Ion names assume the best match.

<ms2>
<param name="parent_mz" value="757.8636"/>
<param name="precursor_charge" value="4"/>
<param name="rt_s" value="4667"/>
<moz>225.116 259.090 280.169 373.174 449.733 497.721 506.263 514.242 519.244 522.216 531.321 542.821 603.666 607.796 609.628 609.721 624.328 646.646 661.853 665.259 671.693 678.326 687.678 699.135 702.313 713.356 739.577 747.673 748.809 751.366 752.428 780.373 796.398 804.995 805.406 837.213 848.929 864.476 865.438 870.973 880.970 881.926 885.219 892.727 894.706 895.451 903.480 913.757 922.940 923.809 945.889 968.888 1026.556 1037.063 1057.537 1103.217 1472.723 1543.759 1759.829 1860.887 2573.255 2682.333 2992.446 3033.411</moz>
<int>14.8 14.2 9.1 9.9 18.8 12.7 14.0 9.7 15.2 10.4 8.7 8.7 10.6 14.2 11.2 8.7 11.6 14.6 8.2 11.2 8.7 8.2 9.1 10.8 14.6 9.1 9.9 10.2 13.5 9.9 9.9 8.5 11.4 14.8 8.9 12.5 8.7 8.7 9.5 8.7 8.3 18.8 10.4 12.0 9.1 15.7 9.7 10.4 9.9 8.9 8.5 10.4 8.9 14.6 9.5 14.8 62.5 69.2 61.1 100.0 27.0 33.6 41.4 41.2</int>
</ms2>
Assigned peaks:
702.31: y6
1472.72: y12
1543.76: y13
1759.83: y15
1860.89: y16
2682.33: y22
805.41: b21(3+)
519.24: b9-H2O(2+)
Best hit: GDSSIRYFEITSEAPFLHYLSM[Oxidation]FSSK, 0.90
Mods: oxidation on M22
Molecular formula: C138H202N32O43S
Theoretical neutral mass: 3027.4324 Da
Precursor mass error: -2.4 ppm
Bond coverage: 7 of 25
Protein match: Coronin-1A (CORO1A, Q92176)
Position in protein: 288-313
Order taken from the database: G1-S4, I5-I10, S12-E13, P15-L20, M22-K26

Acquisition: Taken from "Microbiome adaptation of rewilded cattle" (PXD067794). The biological source of the sample is Bos taurus. Sample details: material: feces; setting: rewilded free-ranging herd, forest and coastal foraging; extract: microbial cell protein, in-gel tryptic digest. Proteolysis was carried out with trypsin. Spectra were acquired on timsTOF Pro.